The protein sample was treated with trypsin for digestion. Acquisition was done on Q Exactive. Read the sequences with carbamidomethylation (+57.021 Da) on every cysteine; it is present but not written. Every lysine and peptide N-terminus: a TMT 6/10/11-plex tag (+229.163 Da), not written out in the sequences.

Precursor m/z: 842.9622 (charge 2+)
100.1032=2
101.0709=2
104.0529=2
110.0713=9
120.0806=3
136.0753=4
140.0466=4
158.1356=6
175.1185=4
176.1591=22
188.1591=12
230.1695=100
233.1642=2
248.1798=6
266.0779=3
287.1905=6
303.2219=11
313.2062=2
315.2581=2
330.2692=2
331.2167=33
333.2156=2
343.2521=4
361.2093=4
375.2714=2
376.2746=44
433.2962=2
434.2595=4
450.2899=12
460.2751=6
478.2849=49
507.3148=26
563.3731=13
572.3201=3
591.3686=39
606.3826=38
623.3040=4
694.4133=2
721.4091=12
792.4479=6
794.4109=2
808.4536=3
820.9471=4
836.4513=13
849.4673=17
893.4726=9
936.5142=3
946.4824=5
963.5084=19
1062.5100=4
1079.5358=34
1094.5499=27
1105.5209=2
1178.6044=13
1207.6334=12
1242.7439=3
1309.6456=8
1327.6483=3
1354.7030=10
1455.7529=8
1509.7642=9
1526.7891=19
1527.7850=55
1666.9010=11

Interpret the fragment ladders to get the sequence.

The precursor, m/z 842.9622 with charge state 2+, has neutral mass 1683.910 Da.

In the y series, reading runs from the C-terminus and begins at water plus a proton (19.018):
y1 376.2746: +357.2568 = K(+229.16)
y2 507.3148: +131.0402 = M
y3 606.3826: +99.0678 = V
y4 721.4091: +115.0265 = D
y5 792.4479: +71.0388 = A
y6 849.4673: +57.0194 = G
y7 963.5084: +114.0411 = N
y8 1094.5499: +131.0415 = M
y9 1207.6334: +113.0835 = L/I
y10 1354.7030: +147.0696 = F
Between the last y ion and the whole peptide (MH+): 330.21 = T with the terminal +229.16

b ladder (N-terminus first), start = proton (1.007):
b1 331.2167: +330.2094 = T with the terminal +229.16
b2 478.2849: +147.0682 = F
b3 591.3686: +113.0837 = L/I
b5 836.4513: +245.0827 = possibly M + N (order not shown)
b6 893.4726: +57.0213 = G
b 1079.5358: +186.0632 = possibly W, or A + D, or E + G (order not shown)
b 1178.6044: +99.0686 = V
b 1309.6456: +131.0412 = M
Last b -> MH+ - H2O (whole peptide): 357.26 = K(+229.16)

Peptide: TFIMNGADVMK | calculated mass: 1683.909 Da. Telling L from I takes more than these masses.

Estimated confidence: 99%
Matched peaks: imm. M at 104.0529 | imm. F at 120.0806 | intact tag at 230.1695 | a1 at 303.2219 | b1 at 331.2167 | y1 at 376.2746 | a2 at 450.2899 | b2-H2O at 460.2751 | b2 at 478.2849 | y2 at 507.3148 | a3 at 563.3731 | b3 at 591.3686 | y3 at 606.3826 | y4 at 721.4091 | y5 at 792.4479 | a5 at 808.4536 | b5 at 836.4513 | y6 at 849.4673 | b6 at 893.4726 | y7-NH3 at 946.4824 | y7 at 963.5084 | b8-NH3 at 1062.5100 | b8 at 1079.5358 | y8 at 1094.5499 | b9 at 1178.6044 | y9 at 1207.6334 | b10 at 1309.6456 | y10 at 1354.7030